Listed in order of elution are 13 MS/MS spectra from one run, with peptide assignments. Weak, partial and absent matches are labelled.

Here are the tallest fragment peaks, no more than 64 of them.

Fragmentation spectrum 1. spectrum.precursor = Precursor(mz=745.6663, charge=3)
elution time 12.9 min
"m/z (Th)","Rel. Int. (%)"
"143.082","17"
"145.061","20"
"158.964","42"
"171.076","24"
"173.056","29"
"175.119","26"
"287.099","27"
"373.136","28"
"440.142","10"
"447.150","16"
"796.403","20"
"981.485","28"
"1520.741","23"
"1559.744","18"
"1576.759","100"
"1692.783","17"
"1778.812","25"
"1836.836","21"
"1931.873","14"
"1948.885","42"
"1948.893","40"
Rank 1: DGNP(ox)GSDGPP(ox)GRDGQP(ox)GHKGER
ID confidence: 35%
Close rivals: anything else (65%)
Peak labels: 143.08 internal-P(ox)G-CO, 145.06 a2, 171.08 internal-P(ox)G, 173.06 b2, 175.12 y1, 287.10 b3, 373.14 internal-P(ox)GSD, 440.14 b5-NH3, 796.40 y7, 981.49 y9, 1559.74 y15-NH3, 1576.76 y15, 1778.81 y17, 1931.87 y19-NH3, 1948.89 y19

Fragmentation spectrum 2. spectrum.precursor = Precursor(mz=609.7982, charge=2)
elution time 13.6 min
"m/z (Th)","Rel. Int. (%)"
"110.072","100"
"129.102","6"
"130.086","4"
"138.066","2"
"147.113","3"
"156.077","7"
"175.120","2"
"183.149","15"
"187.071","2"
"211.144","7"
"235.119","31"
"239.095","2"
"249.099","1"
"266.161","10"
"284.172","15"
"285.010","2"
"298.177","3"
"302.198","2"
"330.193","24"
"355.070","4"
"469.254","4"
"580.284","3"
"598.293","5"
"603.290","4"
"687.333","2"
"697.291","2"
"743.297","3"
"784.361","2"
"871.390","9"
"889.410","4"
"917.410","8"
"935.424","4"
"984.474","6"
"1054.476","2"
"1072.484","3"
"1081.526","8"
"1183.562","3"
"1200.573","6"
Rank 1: HPLSADEGQHK
ID confidence: 99%
Precursor mass error: +2.4 ppm
Peak labels: 110.07 Imm-H, 129.10 y1-H2O, 130.09 y1-NH3, 147.11 y1, 183.15 internal-PL-CO, 187.07 internal-AD, 211.14 internal-PL, 235.12 b2, 266.16 y2-H2O, 284.17 y2, 298.18 internal-PLS, 330.19 b3-H2O, 469.25 y4, 580.28 y5-H2O, 598.29 y5, 603.29 b6-H2O, 784.36 y7, 871.39 y8, 917.41 b9-H2O, 935.42 b9, 984.47 y9, 1054.48 b10-H2O, 1072.48 b10, 1081.53 y10

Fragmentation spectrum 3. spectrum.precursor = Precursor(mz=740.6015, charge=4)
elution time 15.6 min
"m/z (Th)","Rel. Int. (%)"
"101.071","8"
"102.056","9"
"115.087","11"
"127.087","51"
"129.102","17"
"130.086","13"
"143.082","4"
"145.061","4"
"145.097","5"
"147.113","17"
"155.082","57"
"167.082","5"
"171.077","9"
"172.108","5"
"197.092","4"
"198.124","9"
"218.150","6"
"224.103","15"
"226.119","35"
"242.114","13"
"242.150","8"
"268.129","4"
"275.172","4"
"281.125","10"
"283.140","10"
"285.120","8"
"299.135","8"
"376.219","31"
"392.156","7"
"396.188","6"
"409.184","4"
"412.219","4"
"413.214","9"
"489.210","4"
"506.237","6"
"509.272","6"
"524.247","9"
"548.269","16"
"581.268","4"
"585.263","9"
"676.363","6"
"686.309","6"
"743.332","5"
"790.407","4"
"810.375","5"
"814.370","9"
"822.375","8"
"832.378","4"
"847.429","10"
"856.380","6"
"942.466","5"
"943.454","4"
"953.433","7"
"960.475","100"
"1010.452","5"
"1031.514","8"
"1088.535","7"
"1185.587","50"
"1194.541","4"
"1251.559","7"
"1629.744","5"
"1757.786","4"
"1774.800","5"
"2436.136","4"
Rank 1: GPSGPQGPSGPP(ox)GP(ox)KGNSGEPGAP(ox)GNKGDTGAK
ID confidence: 35%
Close rivals: GPSGPQGPSGP(ox)P(ox)GPKGNSGEPGAP(ox)GNKGDTGAK (35%); anything else (30%)
The fragments leave the site open.
Peak labels under the best match: 101.07 Imm-Q, 102.06 Imm-E, 127.09 a2, 129.10 y1-H2O, 130.09 y1-NH3, 143.08 internal-P(ox)G-CO, 145.06 internal-SG, 147.11 y1, 155.08 b2, 171.08 internal-P(ox)G, 198.12 internal-PQ-CO, 218.15 y2, 224.10 b3-H2O, 226.12 internal-PQ, 242.11 b3, 242.15 internal-P(ox)K, 268.13 internal-GPP(ox), 275.17 y3, 281.13 b4-H2O, 283.14 internal-GPQ, 285.12 internal-P(ox)GN, 299.14 b4, 376.22 y4, 396.19 b5, 412.22 internal-P(ox)GP(ox)K, 413.21 internal-P(ox)KGN, 506.24 b6-H2O, 509.27 internal-PP(ox)GP(ox)K, 524.25 b6, 548.27 y6, 581.27 b7, 585.26 internal-P(ox)GNKGD, 676.36 y7, 790.41 y8, 814.37 b19-H2O 2+, 822.38 b10, 847.43 y9, 942.47 y10-H2O, 943.45 y10-NH3, 960.48 y10, 1031.51 y11, 1088.54 y12, 1185.59 y13, 1629.74 y18, 1757.79 b20-NH3, 1774.80 b20, 2436.14 y27

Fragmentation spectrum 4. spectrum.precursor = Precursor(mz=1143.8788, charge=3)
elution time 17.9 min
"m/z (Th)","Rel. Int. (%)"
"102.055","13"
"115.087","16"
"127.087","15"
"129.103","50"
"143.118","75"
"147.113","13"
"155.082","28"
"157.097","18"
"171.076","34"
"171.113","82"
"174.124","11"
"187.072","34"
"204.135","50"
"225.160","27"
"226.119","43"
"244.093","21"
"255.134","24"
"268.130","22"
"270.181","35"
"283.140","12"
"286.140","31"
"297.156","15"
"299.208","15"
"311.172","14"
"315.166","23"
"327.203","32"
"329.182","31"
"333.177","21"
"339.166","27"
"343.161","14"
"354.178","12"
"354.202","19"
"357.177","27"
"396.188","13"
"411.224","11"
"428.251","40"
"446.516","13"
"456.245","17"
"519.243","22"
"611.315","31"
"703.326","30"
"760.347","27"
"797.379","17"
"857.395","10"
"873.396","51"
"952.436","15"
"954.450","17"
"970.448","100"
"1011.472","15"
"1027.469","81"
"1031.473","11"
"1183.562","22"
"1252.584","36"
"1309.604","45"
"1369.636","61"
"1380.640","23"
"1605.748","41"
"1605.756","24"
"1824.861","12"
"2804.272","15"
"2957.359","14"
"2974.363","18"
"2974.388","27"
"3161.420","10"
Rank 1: no confident match

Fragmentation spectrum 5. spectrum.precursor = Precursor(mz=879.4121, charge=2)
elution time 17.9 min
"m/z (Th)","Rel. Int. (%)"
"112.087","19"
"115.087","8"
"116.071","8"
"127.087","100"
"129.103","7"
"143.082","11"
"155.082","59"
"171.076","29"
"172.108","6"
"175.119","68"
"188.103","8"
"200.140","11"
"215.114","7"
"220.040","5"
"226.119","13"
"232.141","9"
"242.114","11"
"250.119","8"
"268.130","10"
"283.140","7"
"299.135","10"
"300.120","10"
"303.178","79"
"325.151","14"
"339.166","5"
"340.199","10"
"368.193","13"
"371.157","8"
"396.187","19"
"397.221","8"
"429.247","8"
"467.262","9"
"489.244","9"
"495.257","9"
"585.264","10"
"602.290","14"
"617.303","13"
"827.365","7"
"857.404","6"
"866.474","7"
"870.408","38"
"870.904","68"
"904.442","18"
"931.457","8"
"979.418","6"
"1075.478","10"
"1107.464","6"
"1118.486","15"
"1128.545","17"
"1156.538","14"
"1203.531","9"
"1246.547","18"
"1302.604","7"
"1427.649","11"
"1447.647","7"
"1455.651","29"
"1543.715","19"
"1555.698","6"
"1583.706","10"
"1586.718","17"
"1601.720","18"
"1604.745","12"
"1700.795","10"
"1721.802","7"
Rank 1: no reliable match

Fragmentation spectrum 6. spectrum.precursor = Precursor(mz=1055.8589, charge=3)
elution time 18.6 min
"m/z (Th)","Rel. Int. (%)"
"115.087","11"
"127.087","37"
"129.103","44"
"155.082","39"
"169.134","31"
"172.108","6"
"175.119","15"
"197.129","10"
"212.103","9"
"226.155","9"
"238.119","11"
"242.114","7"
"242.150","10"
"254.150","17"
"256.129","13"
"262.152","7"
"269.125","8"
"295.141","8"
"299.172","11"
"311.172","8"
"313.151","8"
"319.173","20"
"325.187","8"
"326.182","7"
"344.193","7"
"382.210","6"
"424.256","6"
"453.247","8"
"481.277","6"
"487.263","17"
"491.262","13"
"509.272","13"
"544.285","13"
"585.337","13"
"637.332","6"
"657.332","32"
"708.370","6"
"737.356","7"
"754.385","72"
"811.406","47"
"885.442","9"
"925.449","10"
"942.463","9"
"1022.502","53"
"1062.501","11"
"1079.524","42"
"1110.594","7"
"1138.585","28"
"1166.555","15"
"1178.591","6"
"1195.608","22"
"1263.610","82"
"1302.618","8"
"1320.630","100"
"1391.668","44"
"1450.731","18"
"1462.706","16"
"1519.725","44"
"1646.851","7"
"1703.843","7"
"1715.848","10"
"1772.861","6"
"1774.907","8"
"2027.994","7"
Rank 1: unassigned

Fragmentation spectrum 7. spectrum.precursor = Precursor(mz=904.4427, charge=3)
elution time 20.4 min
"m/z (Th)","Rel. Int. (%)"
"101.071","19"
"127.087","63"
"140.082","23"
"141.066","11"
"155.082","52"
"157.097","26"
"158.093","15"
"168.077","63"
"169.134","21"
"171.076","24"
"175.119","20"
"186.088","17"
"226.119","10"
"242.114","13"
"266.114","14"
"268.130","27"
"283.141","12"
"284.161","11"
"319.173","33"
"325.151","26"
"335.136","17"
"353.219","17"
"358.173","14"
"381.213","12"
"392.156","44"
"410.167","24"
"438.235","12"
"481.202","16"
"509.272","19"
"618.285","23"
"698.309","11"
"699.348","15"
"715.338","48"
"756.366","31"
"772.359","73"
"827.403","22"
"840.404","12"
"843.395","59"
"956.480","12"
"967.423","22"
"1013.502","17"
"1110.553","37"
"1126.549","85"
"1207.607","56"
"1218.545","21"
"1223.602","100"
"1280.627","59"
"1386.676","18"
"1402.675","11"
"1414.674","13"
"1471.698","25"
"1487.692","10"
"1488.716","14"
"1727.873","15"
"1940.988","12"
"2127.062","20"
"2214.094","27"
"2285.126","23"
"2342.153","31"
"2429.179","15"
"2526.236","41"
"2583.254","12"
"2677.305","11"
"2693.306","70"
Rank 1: QGPSGASGERGPPGPVGPP(ox)GLAGPP(ox)GESGR
ID confidence: 70%
Close rivals: anything else (30%)
Peak labels: 101.07 a1, 127.09 internal-GP-CO, 155.08 internal-GP, 157.10 internal-VG, 158.09 a2, 168.08 b2-H2O, 171.08 internal-P(ox)G, 175.12 y1, 186.09 b2, 226.12 internal-AGP, 242.11 internal-GPS, 266.11 b3-NH3, 268.13 internal-GPP(ox), 283.14 b3, 284.16 internal-P(ox)GL, 319.17 y3, 325.15 internal-GPP(ox)G, 358.17 y7 2+, 381.21 internal-PP(ox)GL, 410.17 b5-NH3, 481.20 b6-NH3, 509.27 internal-PP(ox)GLAG, 618.29 y6, 698.31 y7-NH3, 715.34 y7, 772.36 y8, 843.40 y9, 956.48 y10, 967.42 b11-NH3, 1013.50 y11, 1126.55 y12, 1218.55 b14-NH3, 1223.60 y13, 1280.63 y14, 1414.67 b16-NH3, 1471.70 b17-NH3, 1488.72 b17, 1727.87 y19, 1940.99 y21, 2127.06 y23, 2214.09 y24, 2285.13 y25, 2342.15 y26, 2429.18 y27, 2526.24 y28, 2583.25 y29

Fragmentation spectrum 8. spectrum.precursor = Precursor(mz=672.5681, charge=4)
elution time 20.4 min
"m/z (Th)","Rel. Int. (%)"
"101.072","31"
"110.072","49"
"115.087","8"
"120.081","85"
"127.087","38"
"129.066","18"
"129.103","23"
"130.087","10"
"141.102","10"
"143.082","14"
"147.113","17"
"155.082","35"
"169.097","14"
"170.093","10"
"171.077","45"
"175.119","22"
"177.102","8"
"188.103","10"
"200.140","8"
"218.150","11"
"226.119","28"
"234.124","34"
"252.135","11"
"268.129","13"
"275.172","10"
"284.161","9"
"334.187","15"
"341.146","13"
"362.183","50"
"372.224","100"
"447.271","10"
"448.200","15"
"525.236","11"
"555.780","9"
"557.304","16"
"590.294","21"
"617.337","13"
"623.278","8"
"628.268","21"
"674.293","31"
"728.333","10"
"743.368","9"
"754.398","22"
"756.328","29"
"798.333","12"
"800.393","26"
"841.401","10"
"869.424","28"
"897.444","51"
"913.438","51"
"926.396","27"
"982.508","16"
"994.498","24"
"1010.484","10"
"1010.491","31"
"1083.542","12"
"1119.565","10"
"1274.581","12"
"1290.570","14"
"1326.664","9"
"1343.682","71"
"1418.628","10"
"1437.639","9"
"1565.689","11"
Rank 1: GAP(ox)GDRGEP(ox)GPP(ox)GPAGFAGPPGADGQPGAK
ID confidence: 60%
Close rivals: GAP(ox)GDRGEP(ox)GPPGPAGFAGPP(ox)GADGQPGAK (5%); anything else (35%)
The fragments leave the site open.
Peak labels under the best match: 101.07 a2, 120.08 Imm-F, 129.07 b2, 129.10 y1-H2O, 130.09 y1-NH3, 147.11 y1, 200.14 y2-H2O, 218.15 y2, 226.12 internal-GPA, 252.14 internal-GPP, 268.13 internal-P(ox)GP, 275.17 y3, 341.15 internal-PGAD, 372.22 y4, 557.30 y6, 628.27 internal-P(ox)GDRGE, 728.33 a8, 743.37 y8, 756.33 b8, 800.39 y9, 897.44 y10, 926.40 b10, 994.50 y11, 1290.57 b14, 1418.63 b16, 1565.69 b17

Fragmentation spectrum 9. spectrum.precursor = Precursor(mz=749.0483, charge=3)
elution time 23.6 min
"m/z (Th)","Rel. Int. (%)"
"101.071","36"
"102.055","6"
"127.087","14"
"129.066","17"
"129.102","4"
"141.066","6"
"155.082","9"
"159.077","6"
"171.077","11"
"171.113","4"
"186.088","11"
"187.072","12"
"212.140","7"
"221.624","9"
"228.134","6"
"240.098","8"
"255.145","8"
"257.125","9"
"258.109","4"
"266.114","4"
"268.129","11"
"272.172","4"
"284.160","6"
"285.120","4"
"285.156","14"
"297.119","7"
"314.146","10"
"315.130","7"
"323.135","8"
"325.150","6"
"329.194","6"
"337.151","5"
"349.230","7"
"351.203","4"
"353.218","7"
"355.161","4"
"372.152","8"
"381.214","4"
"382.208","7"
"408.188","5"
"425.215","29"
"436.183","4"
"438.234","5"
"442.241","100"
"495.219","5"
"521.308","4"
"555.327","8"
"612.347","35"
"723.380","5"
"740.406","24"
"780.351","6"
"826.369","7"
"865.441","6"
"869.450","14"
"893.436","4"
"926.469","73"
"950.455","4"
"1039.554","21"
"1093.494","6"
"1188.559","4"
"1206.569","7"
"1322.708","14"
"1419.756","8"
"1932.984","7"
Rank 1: GAQGPP(ox)GSTGPP(ox)GLIGEQGIP(ox)GPR
ID confidence: 70%
Close rivals: anything else (30%)
Peak labels: 101.07 a2, 102.06 Imm-E, 127.09 internal-GP-CO, 129.07 b2, 141.07 internal-TG-H2O, 155.08 internal-GP, 159.08 internal-TG, 171.08 internal-P(ox)G, 171.11 internal-GL, 186.09 internal-QG, 187.07 internal-GE, 221.62 y4 2+, 240.10 b3-NH3, 255.15 y2-NH3, 257.13 b3, 258.11 internal-EQ, 268.13 internal-GPP(ox), 272.17 y2, 284.16 internal-P(ox)GL, 297.12 b4-NH3, 314.15 b4, 315.13 internal-GEQ, 325.15 internal-GPP(ox)G, 329.19 y3, 355.16 internal-PP(ox)GS, 372.15 internal-GEQG, 381.21 internal-PP(ox)GL, 425.22 y4-NH3, 442.24 y4, 555.33 y5, 612.35 y6, 723.38 y7-NH3, 740.41 y7, 826.37 b10, 869.45 y8, 926.47 y9, 1039.55 y10, 1093.49 b13, 1188.56 b14-H2O, 1206.57 b14, 1322.71 y13, 1419.76 y14

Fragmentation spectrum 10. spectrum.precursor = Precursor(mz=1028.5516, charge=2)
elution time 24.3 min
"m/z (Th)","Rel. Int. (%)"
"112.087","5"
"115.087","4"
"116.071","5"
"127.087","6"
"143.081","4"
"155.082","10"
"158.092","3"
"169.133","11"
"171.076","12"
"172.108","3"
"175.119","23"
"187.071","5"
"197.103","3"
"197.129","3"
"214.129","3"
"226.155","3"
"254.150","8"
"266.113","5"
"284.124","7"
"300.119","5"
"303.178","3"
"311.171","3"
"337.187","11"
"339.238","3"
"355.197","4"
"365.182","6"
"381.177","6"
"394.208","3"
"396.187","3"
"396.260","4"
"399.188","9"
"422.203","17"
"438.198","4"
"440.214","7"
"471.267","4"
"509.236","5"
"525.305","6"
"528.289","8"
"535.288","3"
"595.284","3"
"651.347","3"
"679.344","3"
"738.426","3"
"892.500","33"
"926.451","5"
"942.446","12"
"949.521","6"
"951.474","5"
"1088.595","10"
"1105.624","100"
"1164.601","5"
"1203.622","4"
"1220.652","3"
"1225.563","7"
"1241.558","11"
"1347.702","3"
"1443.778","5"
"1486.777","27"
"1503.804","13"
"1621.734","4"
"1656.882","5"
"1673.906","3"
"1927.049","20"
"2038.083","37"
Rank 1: EGPVGLP(ox)GIDGRPGPIGPAGAR
ID confidence: 70%
Close rivals: anything else (30%)
Peak labels: 112.09 Imm-R-NH3, 127.09 internal-GP-CO, 143.08 internal-P(ox)G-CO, 155.08 internal-GP, 158.09 y1-NH3, 169.13 internal-PV-CO, 171.08 internal-P(ox)G, 175.12 y1, 187.07 b2, 197.13 internal-PV, 214.13 internal-GR, 254.15 internal-GPV, 266.11 b3-H2O, 284.12 b3, 303.18 y3, 311.17 internal-GPVG, 365.18 b4-H2O, 399.19 internal-P(ox)GID, 422.20 b5-H2O, 440.21 b5, 471.27 y5, 528.29 y6, 535.29 b6-H2O, 738.43 y8, 892.50 y10, 951.47 b10, 1088.60 y12-NH3, 1105.62 y12, 1164.60 b12, 1203.62 y13-NH3, 1220.65 y13, 1486.78 y16-NH3, 1503.80 y16, 1656.88 y18-NH3, 1673.91 y18, 1927.05 y21

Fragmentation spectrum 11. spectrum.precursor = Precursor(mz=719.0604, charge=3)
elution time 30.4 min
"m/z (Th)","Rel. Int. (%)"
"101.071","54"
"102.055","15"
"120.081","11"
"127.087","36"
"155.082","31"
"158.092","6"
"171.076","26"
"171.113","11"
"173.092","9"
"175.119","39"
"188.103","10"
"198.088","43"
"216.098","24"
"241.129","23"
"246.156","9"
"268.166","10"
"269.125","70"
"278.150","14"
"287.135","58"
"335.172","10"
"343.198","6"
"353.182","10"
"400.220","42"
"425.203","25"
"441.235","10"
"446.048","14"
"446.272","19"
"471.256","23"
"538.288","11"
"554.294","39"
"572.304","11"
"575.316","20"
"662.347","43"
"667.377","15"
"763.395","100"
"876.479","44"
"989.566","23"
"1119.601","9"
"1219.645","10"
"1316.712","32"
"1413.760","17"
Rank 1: (cam)-ASALATIGPPTELITSEVTAR
ID confidence: 75%
Close rivals: anything else (25%)
Peak labels: 101.07 a1, 102.06 Imm-E, 127.09 internal-GP-CO, 155.08 internal-GP, 158.09 y1-NH3, 171.11 internal-IG, 173.09 internal-AT, 175.12 y1, 188.10 a2, 198.09 b2-H2O, 216.10 b2, 246.16 y2, 268.17 internal-IGP, 269.13 b3-H2O, 287.14 b3, 343.20 internal-SALA, 353.18 internal-GPPT, 400.22 b4, 425.20 internal-PPTE, 441.24 internal-PTEL, 446.27 y4, 471.26 b5, 538.29 internal-PPTEL, 554.29 b6-H2O, 572.30 b6, 575.32 y5, 662.35 y6, 667.38 b7-H2O, 763.40 y7, 876.48 y8, 989.57 y9, 1219.65 y11, 1316.71 y12, 1413.76 y13

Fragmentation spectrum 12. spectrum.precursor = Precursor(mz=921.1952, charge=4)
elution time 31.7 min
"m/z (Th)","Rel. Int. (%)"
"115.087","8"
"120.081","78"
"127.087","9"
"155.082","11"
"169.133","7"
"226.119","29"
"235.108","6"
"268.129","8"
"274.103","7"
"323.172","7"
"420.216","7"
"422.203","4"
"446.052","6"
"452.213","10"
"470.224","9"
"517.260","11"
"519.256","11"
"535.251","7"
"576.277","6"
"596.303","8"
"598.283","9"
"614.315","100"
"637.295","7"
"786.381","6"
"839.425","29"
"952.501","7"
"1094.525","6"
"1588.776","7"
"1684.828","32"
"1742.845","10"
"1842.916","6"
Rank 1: TGDAGPVGPP(ox)GPPGPPGPP(ox)GPPSGGFDFSFLPQPP(ox)QEK
ID confidence: 10%
Close rivals: TGDAGPVGPP(ox)GPP(ox)GPPGPPGPPSGGFDFSFLPQPP(ox)QEK (10%); TGDAGPVGPP(ox)GPPGPP(ox)GPPGPPSGGFDFSFLPQPP(ox)QEK (10%); anything else (70%)
The fragments leave the site open.
Peak labels under the best match: 120.08 Imm-F, 127.09 internal-GP-CO, 155.08 internal-GP, 226.12 internal-PQ, 235.11 internal-FS, 268.13 internal-GPP(ox), 274.10 b3, 323.17 internal-PQP, 420.22 y7 2+, 422.20 internal-P(ox)GPPG, 452.21 internal-P(ox)GPPS, 517.26 y4, 519.26 internal-PP(ox)GPPG, 596.30 y5-H2O, 598.28 b7, 614.32 y5, 637.30 b8-H2O, 839.43 y7, 952.50 y8

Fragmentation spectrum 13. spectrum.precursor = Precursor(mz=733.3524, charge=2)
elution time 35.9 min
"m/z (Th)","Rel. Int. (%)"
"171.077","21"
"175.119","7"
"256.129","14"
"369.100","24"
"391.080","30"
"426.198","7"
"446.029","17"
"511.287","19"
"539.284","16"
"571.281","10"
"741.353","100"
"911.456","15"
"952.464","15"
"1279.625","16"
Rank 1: GEP(ox)GPTGLP(ox)GPP(ox)GER
ID confidence: 35%
Close rivals: anything else (65%)
Peak labels: 171.08 internal-P(ox)G, 175.12 y1, 256.13 internal-GPT, 426.20 internal-P(ox)GPTG, 539.28 internal-P(ox)GPTGL, 571.28 y5, 741.35 y7, 911.46 y9, 1279.63 y13

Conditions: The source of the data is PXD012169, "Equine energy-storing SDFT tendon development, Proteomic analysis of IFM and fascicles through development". Sample: Equus caballus. Peptides were generated by digestion with trypsin. Instrument for these spectra: Q Exactive.